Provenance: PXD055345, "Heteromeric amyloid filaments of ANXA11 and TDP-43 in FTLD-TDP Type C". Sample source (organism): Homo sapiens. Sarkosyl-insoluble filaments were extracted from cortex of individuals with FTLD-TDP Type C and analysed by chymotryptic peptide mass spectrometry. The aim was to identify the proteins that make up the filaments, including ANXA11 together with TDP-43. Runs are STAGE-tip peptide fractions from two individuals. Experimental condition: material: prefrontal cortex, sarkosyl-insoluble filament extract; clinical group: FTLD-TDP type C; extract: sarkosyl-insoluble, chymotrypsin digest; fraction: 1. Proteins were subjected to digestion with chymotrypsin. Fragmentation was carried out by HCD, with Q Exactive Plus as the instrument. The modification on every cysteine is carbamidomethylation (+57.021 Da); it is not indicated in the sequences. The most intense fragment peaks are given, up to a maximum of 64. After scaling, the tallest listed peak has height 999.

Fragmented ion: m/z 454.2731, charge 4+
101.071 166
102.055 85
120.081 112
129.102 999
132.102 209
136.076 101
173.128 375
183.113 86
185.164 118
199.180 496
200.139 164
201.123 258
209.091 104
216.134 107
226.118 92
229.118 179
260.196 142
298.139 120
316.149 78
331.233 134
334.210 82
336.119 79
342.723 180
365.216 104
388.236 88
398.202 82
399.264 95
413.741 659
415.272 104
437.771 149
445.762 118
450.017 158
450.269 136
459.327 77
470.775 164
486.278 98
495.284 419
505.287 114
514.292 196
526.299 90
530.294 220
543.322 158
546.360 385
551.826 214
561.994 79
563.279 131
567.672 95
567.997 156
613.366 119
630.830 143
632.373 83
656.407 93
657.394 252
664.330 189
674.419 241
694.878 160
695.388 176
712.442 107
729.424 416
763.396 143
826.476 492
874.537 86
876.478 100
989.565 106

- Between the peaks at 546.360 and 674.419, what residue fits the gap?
  The interval measures 128.059 and matches glutamine (Q), residue mass 128.059.

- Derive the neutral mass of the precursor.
  Taking the proton mass 1.00728 off the m/z and then multiplying by 4 gives 1813.063 Da.

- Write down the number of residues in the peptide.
  Peptide length = 16 residues.

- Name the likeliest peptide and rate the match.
    NKKIEVLDSLQSKAKL - confident, 98%

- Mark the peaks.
    101.071 imm Q
  102.055 imm E
  132.102 y(1)
  226.118 b(2)-NH3
  260.196 y(2)
  298.139 int. LDS-H2O
  316.149 int. LDS
  331.233 y(3)
  437.771 y(8) 2+
  450.017 precursor-NH3 4+
  450.269 precursor-NH3 4+ iso1
  459.327 y(4)
  470.775 b(8) 2+
  486.278 y(9)-H2O 2+
  495.284 y(9) 2+
  505.287 b(9)-H2O 2+
  514.292 b(9) 2+
  546.360 y(5)
  551.826 y(10) 2+
  613.366 b(5)
  656.407 y(6)-H2O
  657.394 y(6)-NH3
  674.419 y(6)
  874.537 y(8)
  989.565 y(9)

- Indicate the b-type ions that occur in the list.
  b5, b8 and b9.

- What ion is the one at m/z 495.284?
  The ion y(9) 2+ accounts for m/z 495.284: the last 9 residues (DSLQSKAKL), charge 2+.